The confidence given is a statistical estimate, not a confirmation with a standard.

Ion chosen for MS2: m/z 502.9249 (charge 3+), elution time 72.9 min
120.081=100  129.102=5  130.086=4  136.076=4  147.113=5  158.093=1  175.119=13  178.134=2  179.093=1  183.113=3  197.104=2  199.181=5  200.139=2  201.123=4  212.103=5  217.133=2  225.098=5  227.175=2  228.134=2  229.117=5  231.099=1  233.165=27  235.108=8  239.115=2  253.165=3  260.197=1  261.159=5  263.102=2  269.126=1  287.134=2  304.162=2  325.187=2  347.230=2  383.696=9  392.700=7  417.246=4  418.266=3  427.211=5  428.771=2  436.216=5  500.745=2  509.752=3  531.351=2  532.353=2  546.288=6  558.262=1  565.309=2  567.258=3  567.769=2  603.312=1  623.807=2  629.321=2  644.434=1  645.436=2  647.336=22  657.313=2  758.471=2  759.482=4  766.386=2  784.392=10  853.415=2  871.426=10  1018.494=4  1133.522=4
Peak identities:
| m/z | ion |
|---|---|
| 175.119 | y1 +R |
| 304.162 | y2 +E |
| 417.246 | y3 +I |
| 546.288 | y4 +E |
| 647.336 | y5 +T |
| 784.392 | y6 +H |
| 392.700 | y6^2+ |
| 871.426 | y7 +S |
| 436.216 | y7^2+ |
| 1018.494 | y8 +F |
| 509.752 | y8^2+ |
| 1133.522 | y9 +D |
| 623.807 | y10^2+ +L |
| 261.159 | b2 +FL |
| 158.093 | y1-NH3 |
| 287.134 | y2-NH3 |
| 629.321 | y5-H2O |
| 766.386 | y6-H2O |
| 383.696 | y6-H2O^2+ |
| 853.415 | y7-H2O |
| 427.211 | y7-H2O^2+ |
| 500.745 | y8-H2O^2+ |
| 558.262 | y9-H2O^2+ |
| 233.165 | a2 |
| 197.104 | internal SH-CO |
| 199.181 | internal LL-CO |
| 201.123 | internal LD-CO |
| 225.098 | internal SH |
| 227.175 | internal LL |
| 229.117 | internal LD |
| 231.099 | internal TE |
| 235.108 | internal FS |
| 239.115 | internal HT |
| 263.102 | internal DF |
| 120.081 | Imm-F |
Putative peptide: FLLDFSHTEIER (99%)
Mods: none
Elemental formula: C69H103N17O21
Theoretical neutral mass: 1505.7514 Da
Mass error: +0.9 ppm
Source protein: Peptidase, U32 family (TDE_0071, Q73RL7)
Location: 695-706
Protein's organism: Treponema denticola
Residues the ladder does not order: F1-L2
Probably co-isolated: FPNIIASIK, charge 2, m/z 501.80; its peaks: y1 147.113, y2 260.197, y3 347.230, y4 418.266, y5 531.351, y6 644.434

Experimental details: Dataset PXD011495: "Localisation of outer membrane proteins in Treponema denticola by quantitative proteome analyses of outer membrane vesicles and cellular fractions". Organism of origin: Treponema denticola ATCC 35405. Recorded for this sample: strain: ATCC 35405. Digestion: trypsin. These spectra were measured on Q Exactive.